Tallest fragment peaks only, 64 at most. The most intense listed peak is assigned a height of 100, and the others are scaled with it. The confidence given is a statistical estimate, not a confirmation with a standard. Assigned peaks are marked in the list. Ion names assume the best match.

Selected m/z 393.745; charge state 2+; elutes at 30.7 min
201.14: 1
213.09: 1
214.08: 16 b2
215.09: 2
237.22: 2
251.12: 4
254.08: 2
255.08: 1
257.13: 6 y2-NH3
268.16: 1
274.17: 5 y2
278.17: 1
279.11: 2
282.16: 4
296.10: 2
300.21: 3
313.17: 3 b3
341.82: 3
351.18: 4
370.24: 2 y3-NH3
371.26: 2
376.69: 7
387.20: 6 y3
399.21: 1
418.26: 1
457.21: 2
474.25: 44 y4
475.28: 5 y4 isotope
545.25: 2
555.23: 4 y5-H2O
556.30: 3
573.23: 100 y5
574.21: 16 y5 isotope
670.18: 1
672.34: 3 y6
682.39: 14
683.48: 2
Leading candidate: NVVSLVR
Conf.: high
Molecular formula: C34H63N11O10
Theoretical neutral mass: 785.4759 Da
Species: Bacillus subtilis
Residues whose order the peaks leave open: V6-R7

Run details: Species of origin: Bacillus subtilis subsp. subtilis NCIB 3610 = ATCC 6051 = DSM 10. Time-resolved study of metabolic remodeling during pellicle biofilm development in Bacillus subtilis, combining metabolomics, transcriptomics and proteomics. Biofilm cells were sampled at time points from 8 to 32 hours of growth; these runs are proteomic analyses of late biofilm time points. The sample: strain: NCIB 3610; material: pellicle biofilm cells; time: 32 h. Digested with trypsin. The fragmentation method was HCD. Fragment m/z values are accurate only to about 0.5.